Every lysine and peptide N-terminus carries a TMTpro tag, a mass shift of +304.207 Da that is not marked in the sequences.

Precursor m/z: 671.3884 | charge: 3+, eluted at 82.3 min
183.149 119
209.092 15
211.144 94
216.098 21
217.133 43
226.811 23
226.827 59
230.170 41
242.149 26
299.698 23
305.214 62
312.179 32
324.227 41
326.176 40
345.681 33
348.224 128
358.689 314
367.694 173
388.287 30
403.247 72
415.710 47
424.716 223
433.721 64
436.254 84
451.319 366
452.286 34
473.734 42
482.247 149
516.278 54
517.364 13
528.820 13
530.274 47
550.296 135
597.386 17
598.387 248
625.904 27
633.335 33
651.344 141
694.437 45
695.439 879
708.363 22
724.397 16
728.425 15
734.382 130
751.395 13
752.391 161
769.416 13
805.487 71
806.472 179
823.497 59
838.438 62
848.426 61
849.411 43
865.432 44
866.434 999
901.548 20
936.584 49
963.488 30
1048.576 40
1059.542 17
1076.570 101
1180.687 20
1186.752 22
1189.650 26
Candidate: MNTTNPLLQPFK
Chance of being right: 0.99
Alternatives: none found
Monoisotopic mass: 2011.1422 Da | Mass error: +0.6 ppm | Intensity explained: 71% | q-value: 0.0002 | From protein: Peptidyl-dipeptidase (dcp, Q6MII6)
Ions assigned:
183.149 119 PL-CO internal
209.092 15 ?
211.144 94 PL internal
216.098 21 NT internal
217.133 43 ?
226.811 23 ?
226.827 59 ?
230.170 41 ?
242.149 26 LQ internal
299.698 23 y2^2
305.214 62 intact tag
312.179 32 ?
324.227 41 PLL internal
326.176 40 ?
345.681 33 ?
348.224 128 y3^2
358.689 314 ?
367.694 173 ?
388.287 30 ?
403.247 72 ?
415.710 47 ?
424.716 223 ?
433.721 64 ?
436.254 84 b1
451.319 366 y1
452.286 34 PLLQ internal
473.734 42 ?
482.247 149 ?
516.278 54 ?
517.364 13 ?
528.820 13 ?
530.274 47 ?
550.296 135 b2
597.386 17 ?
598.387 248 y2
625.904 27 ?
633.335 33 b3-H2O
651.344 141 b3
694.437 45 ?
695.439 879 y3
708.363 22 ?
724.397 16 a4
728.425 15 ?
734.382 130 b4-H2O
751.395 13 ?
752.391 161 b4
769.416 13 ?
805.487 71 y4-H2O
806.472 179 y4-NH3
823.497 59 y4
838.438 62 a5
848.426 61 b5-H2O
849.411 43 b5-NH3
865.432 44 ?
866.434 999 b5
901.548 20 ?
936.584 49 y5
963.488 30 b6
1048.576 40 a7
1059.542 17 b7-NH3
1076.570 101 b7
1180.687 20 ?
1186.752 22 ?
1189.650 26 b8

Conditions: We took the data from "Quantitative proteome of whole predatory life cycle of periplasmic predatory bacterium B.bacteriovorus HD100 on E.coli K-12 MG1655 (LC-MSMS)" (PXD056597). Species: Bdellovibrio bacteriovorus HD100. Recorded for this sample: strain: HD100 and K-12 MG1655; material: cell pellet; genotype: wild type; medium: Ca/HEPES buffer. Digestion: trypsin. Spectra from Orbitrap Fusion Lumos.